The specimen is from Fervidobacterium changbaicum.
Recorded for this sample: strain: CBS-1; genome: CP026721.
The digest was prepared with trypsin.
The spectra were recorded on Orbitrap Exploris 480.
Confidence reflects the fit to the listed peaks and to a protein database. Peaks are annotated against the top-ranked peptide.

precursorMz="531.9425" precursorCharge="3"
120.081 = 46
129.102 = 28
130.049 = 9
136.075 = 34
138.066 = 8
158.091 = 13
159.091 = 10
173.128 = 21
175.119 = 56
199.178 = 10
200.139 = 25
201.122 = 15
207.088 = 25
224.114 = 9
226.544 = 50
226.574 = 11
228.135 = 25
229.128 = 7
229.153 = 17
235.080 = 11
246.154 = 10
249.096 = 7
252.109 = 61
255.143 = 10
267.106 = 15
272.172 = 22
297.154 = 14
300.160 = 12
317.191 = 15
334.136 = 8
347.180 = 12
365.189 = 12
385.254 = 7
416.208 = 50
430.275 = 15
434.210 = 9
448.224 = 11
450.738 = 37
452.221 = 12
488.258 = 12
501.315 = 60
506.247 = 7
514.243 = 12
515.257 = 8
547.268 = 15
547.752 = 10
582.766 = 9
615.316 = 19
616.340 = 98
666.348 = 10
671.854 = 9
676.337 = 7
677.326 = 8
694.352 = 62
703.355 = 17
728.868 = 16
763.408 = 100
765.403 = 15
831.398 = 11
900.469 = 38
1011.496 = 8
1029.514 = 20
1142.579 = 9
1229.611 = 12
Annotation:
- y1+ +R, 175.119
- y2+ +A, 246.154
- y3+ +A, 317.191
- y4+ +I, 430.275
- y5+ +A, 501.315
- y6+ +D, 616.340
- y7+ +F, 763.408
- y8+ +H, 900.469
- y8++, 450.738
- y9+ +E, 1029.514
- y9++, 515.257
- y10+ +I, 1142.579
- y11+ +S, 1229.611
- y11++, 615.316
- y12++ +L, 671.854
- y13++ +N, 728.868
- b2+ +HN, 252.109
- b3+ +L, 365.189
- b4+ +S, 452.221
- b6+ +IE, 694.352
- b7+ +H, 831.398
- b7++, 416.208
- b10++ +FDA, 582.766
- y1-NH3+, 158.091
- y2-NH3+, 229.128
- y6-NH3++, 300.160
- y9-H2O+, 1011.496
- y9-H2O++, 506.247
- b2-NH3+, 235.080
- b3-H2O+, 347.180
- b4-H2O+, 434.210
- b6-H2O+, 676.337
- b6-NH3+, 677.326
- a2+, 224.114
- internal-LS-CO, 173.128
- internal-NL-CO, 200.139
- internal-LS, 201.122
- internal-NL, 228.135
- internal-EH-H2O, 249.096
- internal-EH, 267.106
- internal-FDA, 334.136
- immonium F, 120.081
Candidate: HNLSIEHFDAIAAR 99%
Molecular formula: C70H108N22O21 | Theoretical neutral mass: 1592.8059 Da | Precursor mass error: -0.2 ppm | Explained intensity: 74% | Bonds covered: 13 of 13 | Protein match: Probable butyrate kinase (buk, A0ABX5QPS0) | Taxon: Fervidobacterium changbaicum | Order taken from the database: none